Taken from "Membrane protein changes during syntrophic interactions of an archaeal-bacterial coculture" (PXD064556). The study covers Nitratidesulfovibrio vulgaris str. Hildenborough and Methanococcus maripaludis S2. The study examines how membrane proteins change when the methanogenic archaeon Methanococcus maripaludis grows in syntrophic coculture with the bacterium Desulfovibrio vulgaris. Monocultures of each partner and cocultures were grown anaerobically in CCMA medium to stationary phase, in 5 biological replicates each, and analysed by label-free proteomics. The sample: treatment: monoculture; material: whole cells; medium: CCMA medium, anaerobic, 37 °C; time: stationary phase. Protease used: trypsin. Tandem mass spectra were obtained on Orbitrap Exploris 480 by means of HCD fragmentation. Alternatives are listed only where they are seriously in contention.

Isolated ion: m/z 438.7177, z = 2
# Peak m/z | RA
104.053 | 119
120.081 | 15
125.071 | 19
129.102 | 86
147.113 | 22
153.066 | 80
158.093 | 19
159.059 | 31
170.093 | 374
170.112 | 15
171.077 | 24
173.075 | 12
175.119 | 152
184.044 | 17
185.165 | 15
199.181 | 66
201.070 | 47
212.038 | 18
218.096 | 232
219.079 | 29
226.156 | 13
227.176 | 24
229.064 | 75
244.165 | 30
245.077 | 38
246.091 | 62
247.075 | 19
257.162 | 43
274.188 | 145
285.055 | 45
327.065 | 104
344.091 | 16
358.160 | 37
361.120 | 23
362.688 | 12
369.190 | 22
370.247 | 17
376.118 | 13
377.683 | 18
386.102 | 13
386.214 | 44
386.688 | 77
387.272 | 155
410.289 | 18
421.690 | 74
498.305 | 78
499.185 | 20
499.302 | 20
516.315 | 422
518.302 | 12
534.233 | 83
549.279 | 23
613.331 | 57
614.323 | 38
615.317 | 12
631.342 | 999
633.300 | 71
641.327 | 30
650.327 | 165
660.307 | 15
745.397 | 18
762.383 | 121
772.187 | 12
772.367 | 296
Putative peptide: NMDEIVR, 0.99
Modified residues: none
Monoisotopic mass: 875.4171 Da
Error: +4.3 ppm
Share of listed intensity explained: 57%
Bonds covered: 6 of 6
Neutral mass: 875.421 Da
Order not fixed by the main ion series: none
Assigned peaks: 175.12 (y1+), 274.19 (y2+), 387.27 (y3+), 516.32 (y4+), 631.34 (y5+), 762.38 (y6+), 246.09 (b2+), 361.12 (b3+), 158.09 (y1-NH3+), 257.16 (y2-NH3+), 370.25 (y3-NH3+), 498.31 (y4-H2O+), 613.33 (y5-H2O+), 229.06 (b2-NH3+), 344.09 (b3-NH3+), 218.10 (a2+), 219.08 (internal MD-CO), 245.08 (internal DE), 247.08 (internal MD), 358.16 (internal DEI), 376.12 (internal MDE), 104.05 (imm M)